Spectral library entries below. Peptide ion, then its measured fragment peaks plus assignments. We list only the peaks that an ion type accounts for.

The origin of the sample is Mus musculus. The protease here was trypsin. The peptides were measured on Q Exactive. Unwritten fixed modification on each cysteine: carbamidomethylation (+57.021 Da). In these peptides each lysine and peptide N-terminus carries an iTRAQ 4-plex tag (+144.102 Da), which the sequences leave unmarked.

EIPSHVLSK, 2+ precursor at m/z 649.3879
102.055 ... 3% "immonium E"
110.071 ... 43% "immonium H"
145.108 ... 37% "whole tag"
183.113 ... 3% "internal LS-H2O"
201.124 ... 3% "internal LS"
209.140 ... 8% "internal HV-CO"
225.098 ... 7% "internal SH"
237.134 ... 8% "internal HV"
246.156 ... 34% "a1"
274.152 ... 100% "b1"
291.215 ... 68% "y1"
298.177 ... 4% "internal IPS"
304.140 ... 8% "internal PSH-H2O"
322.150 ... 26% "internal PSH"
324.167 ... 5% "internal SHV"
354.694 ... 5% "b5++"
359.241 ... 13% "a2"
360.237 ... 3% "y2-H2O"
364.233 ... 8% "y5++"
378.247 ... 52% "y2"
387.236 ... 40% "b2"
421.218 ... 21% "internal PSHV"
435.235 ... 4% "internal IPSH"
456.276 ... 7% "y7++"
473.320 ... 4% "y3-H2O"
491.331 ... 69% "y3"
534.305 ... 17% "internal PSHVL"
553.311 ... 3% "b4-H2O"
571.320 ... 5% "b4"
590.400 ... 35% "y4"
640.388 ... 3% "precursor-H2O++"
680.383 ... 8% "a5"
690.369 ... 7% "b5-H2O"
708.383 ... 10% "b5"
727.458 ... 13% "y5"
779.455 ... 3% "a6"
807.450 ... 5% "b6"
814.495 ... 11% "y6"
893.537 ... 7% "y7-H2O"
911.543 ... 72% "y7"
920.538 ... 3% "b7"
1024.628 ... 6% "y8"
ID confidence: firm